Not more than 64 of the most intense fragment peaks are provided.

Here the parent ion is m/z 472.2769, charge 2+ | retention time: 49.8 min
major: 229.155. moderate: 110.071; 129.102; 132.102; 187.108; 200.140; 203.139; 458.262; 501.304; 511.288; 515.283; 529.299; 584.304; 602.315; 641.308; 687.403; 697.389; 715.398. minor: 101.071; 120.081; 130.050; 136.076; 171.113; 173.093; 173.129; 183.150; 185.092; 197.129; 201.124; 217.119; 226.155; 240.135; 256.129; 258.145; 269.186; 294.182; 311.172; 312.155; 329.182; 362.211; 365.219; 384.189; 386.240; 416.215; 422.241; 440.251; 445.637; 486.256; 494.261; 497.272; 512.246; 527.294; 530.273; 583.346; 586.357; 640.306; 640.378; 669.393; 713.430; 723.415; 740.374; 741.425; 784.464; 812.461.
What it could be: {"SVAKESIPL": "65%", "KEISGSLIP": "30%"}
Measured neutral mass: 942.539 Da
Peak assignments, assuming the first: y1 (132.10), y2 (229.16), b2 (187.11), b3 (258.15), b4 (386.24), b5 (515.28), b6 (602.32), b7 (715.40), b3-18 (240.14), b5-18 (497.27), b6-18 (584.30), b7-18 (697.39), a7 (687.40), int. VA (171.11), int. SI-28 (173.13), int. AK (200.14), int. SI (201.12), int. AKE-18 (311.17), int. AKE (329.18), int. AKES (416.22), int. KESI (458.26)

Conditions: The sample was sourced from Homo sapiens. The study asks whether HLA class I presents immunogenic cryptic peptides from noncoding genomic regions in ovarian cancer. HLA-I immunopeptidomics combined with RNA sequencing was applied to five metastatic ovarian tumors, and prioritized cryptic peptides were tested for stimulation of autologous CD8+ T cells. Take into account that no protease digestion was applied to these peptides. Fragment spectra were generated by HCD and measured on Orbitrap Eclipse.